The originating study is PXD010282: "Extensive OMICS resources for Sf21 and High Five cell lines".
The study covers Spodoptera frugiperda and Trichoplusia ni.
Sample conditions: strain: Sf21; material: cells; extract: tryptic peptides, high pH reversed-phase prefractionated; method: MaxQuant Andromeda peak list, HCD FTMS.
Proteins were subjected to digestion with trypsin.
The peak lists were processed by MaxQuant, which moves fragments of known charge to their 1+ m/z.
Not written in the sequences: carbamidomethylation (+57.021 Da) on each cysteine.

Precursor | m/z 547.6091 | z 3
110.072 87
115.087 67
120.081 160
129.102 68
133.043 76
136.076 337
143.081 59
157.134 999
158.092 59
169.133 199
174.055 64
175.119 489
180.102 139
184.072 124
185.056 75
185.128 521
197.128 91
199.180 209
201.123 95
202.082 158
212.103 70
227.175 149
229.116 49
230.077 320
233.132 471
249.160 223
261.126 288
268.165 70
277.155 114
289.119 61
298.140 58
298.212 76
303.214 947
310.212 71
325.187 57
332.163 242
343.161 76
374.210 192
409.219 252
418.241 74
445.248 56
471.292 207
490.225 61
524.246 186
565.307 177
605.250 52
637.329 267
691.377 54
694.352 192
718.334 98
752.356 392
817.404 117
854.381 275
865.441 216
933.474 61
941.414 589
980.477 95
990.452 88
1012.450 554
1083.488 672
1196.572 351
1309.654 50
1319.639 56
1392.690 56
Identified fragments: y1 (175.119), y2 (303.214), y3 (418.241), y4 (565.307), y5 (694.352), y6 (854.381), y7 (941.414), y8 (1012.450), y9 (1083.488), y10 (1196.572), y11 (1309.654), b2 (185.128), b3 (332.163), b4 (445.248), y1-NH3 (158.092), y12-CH4SO (1392.690), b3-CH4SO (268.165), a2 (157.134), internal AA-CO (115.087), internal AA (143.081), internal IL-CO (199.180), internal IL (227.175), internal LM(ox)-CO (233.132), internal LM(ox) (261.126), internal ILA (298.212), internal LM(ox)I (374.210), imm F (120.081), imm C(cam) (133.043)
Possible peptides:
#1 ALM(ox)ILAASCEFDKR, 60%
#2 AIM(ox)ILAASCEFDKR, 40%
Mass alone cannot separate the I and L versions.
Measured neutral mass: 1639.805 Da